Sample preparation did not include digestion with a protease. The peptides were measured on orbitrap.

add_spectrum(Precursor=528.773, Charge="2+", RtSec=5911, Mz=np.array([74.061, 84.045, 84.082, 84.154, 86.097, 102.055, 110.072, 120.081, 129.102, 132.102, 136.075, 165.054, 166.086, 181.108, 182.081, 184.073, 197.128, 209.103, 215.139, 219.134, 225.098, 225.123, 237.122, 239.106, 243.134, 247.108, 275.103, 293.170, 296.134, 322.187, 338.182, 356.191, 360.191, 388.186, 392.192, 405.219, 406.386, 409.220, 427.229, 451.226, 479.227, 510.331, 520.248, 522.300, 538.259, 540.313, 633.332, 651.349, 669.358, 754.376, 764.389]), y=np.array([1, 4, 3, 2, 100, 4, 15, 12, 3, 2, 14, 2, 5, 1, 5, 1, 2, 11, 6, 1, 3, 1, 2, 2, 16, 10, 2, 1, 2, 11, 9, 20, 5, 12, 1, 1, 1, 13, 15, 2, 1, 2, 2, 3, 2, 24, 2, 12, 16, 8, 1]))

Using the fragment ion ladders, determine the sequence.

The precursor, m/z 528.773 with charge state 2+, has neutral mass 1055.531 Da.

y ions in order from the C-terminus, measured from water plus a proton (19.018):
y1 132.102: +113.084 = L/I
y2 219.134: +87.032 = S
y3 356.191: +137.057 = H
y4 427.229: +71.038 = A
y5 540.313: +113.084 = L/I
y6 669.358: +129.045 = E
Delta (MH+ - last y): 387.18 = residues left unassigned

b-ion ladder, read starting at the N-terminus, from a single proton (1.007):
b(n) 275.103: +274.096 = residues left unassigned
b(n) 388.186: +113.083 = L/I

Partial sequence: (274.096 Da)LELAHSL. Mass does not tell L from I, so L stands for either.

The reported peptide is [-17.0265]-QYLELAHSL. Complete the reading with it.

[-17.0265]-QY accounts for the 274.096 gap (calc. 274.095).
Calculated mass 1055.529 Da; observed 1055.531 Da.

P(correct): 99%
Ion assignments:
* 86.097 = imm L/I
* 540.313 = y5
* 356.191 = y3
* 669.358 = y6
* 243.134 = int LE
* 110.072 = imm H
* 427.229 = y4
* 136.075 = imm Y
* 409.220 = y4-H2O
* 388.186 = b3
* 651.349 = y6-H2O
* 209.103 = int AH
* 322.187 = int LAH
* 247.108 = a2
* 338.182 = y3-H2O
* 215.139 = int LE-CO
* 360.191 = a3
* 102.055 = imm E
* 84.045 = a1
* 522.300 = y5-H2O
* 225.098 = int HS
* 296.134 = int AHS
* 451.226 = int ELAH
* 275.103 = b2
* 132.102 = y1
* 219.134 = y2
* 181.108 = int AH-CO
* 225.123 = int LE-H2O